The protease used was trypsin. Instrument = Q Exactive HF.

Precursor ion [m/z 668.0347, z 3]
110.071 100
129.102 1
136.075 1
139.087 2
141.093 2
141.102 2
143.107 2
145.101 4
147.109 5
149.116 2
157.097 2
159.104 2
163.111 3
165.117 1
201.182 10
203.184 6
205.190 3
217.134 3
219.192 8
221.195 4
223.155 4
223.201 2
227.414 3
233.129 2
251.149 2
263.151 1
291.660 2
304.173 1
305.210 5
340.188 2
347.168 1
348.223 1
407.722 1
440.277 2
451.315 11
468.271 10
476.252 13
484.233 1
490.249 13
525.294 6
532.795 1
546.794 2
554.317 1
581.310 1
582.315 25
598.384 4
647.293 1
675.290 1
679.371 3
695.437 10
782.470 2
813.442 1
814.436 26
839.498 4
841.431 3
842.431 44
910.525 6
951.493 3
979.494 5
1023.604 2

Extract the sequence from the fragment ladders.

The precursor appears at m/z 668.0347 with charge 3+; its neutral mass is 2001.082 Da.

The y series is read from the C-terminus and starts from water plus a proton (19.018):
y1 451.315: +432.297 = K(+304.21)
y2 598.384: +147.069 = F
y3 695.437: +97.053 = P
y4 782.470: +87.033 = S
y5 839.498: +57.028 = G
y6 910.525: +71.027 = A
y7 1023.604: +113.079 = L/I
From the last y ion up to MH+: 978.49 = an unresolved gap

Take a proton (1.007) as the start and read the b series from the N-terminus:
b1 468.271: +467.264 = Y with the terminal +304.21
b2 525.294: +57.023 = G
b3 582.315: +57.021 = G
b4 679.371: +97.056 = P
b5 842.431: +163.060 = Y
b6 979.494: +137.063 = H

Sequence matched: [iTRAQ8plex]-YGGPYHIAGSPFK[iTRAQ8plex] (theoretical mass 2001.093 Da). The steps do not tell L from I, so the letters chosen there are not shown by the ladders.

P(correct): 99%
Peak identities: immonium H at 110.07, immonium Y at 136.08, internal-HI-CO at 223.16, internal-HI at 251.15, whole tag at 305.21, y3(2+) at 348.22, a1 at 440.28, y1 at 451.32, b1 at 468.27, b6(2+) at 490.25, b2 at 525.29, b7(2+) at 546.79, a3 at 554.32, b3 at 582.32, y2 at 598.38, b4 at 679.37, y3 at 695.44, y4 at 782.47, a5 at 814.44, y5 at 839.50, b5 at 842.43, y6 at 910.53, a6 at 951.49, b6 at 979.49, y7 at 1023.60